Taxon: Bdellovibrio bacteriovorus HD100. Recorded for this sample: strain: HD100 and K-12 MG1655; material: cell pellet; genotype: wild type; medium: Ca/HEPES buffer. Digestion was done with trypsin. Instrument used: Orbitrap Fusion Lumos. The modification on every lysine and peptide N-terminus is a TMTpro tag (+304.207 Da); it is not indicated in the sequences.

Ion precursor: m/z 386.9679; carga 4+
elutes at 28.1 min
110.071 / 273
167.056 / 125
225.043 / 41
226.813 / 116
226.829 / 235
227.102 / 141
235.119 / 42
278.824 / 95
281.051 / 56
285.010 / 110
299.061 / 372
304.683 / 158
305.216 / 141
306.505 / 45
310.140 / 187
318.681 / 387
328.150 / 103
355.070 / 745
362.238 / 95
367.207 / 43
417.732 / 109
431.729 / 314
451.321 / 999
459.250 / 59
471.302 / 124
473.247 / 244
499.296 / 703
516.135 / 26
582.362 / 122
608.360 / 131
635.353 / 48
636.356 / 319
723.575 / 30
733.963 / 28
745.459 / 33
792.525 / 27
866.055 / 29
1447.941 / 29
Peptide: GHHPETMK - confident
Molecular formula: C55[13C]14H111N15[15N]4O18S
Calculated monoisotopic mass: 1543.8426 Da
Organism: Bdellovibrio bacteriovorus
Precursor neutral mass: 1543.842 Da
Explained peaks:
110.071 / 273 (imm(H))
167.056 / 125 (unknown)
225.043 / 41 (unknown)
226.813 / 116 (unknown)
226.829 / 235 (unknown)
227.102 / 141 (internal PE)
235.119 / 42 (internal HP)
278.824 / 95 (unknown)
281.051 / 56 (unknown)
285.010 / 110 (unknown)
299.061 / 372 (unknown)
304.683 / 158 (unknown)
305.216 / 141 (intact tag)
306.505 / 45 (unknown)
310.140 / 187 (internal PET-H2O)
318.681 / 387 (b3++)
328.150 / 103 (internal PET)
355.070 / 745 (unknown)
362.238 / 95 (b1+)
367.207 / 43 (b4++)
417.732 / 109 (unknown)
431.729 / 314 (b5++)
451.321 / 999 (y1+)
459.250 / 59 (unknown)
471.302 / 124 (a2+)
473.247 / 244 (b6-H2O++)
499.296 / 703 (b2+)
516.135 / 26 (unknown)
582.362 / 122 (y2+)
608.360 / 131 (a3+)
635.353 / 48 (unknown)
636.356 / 319 (b3+)
723.575 / 30 (unknown)
733.963 / 28 (unknown)
745.459 / 33 (unknown)
792.525 / 27 (unknown)
866.055 / 29 (unknown)
1447.941 / 29 (unknown)